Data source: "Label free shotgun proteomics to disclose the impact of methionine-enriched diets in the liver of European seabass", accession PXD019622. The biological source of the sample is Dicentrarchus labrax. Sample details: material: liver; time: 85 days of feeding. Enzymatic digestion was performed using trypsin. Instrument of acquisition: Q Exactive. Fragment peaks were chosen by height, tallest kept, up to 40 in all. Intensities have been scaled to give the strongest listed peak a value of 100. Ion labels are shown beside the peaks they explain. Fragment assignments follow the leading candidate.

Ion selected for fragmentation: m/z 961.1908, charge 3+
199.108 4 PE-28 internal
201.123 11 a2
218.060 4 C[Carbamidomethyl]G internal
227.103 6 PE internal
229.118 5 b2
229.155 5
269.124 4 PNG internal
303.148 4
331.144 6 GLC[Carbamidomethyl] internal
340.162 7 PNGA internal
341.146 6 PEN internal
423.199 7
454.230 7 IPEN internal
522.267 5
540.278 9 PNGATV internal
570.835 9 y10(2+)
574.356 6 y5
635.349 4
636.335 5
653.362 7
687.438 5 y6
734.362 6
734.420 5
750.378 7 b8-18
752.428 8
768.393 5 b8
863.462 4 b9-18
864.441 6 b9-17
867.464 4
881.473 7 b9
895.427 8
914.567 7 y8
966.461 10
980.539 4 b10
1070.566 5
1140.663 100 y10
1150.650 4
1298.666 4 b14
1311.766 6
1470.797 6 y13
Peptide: DIPNGATVLVGGFGLC[Carbamidomethyl]GIPENLINSLLK
Confidence in the match: 0.90
Modifications: carbamidomethylation on C16; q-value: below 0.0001; Source protein: Succinyl-CoA:3-ketoacid-coenzyme A transferase (oxct1a, A0A8C4H571); Organism: Dicentrarchus labrax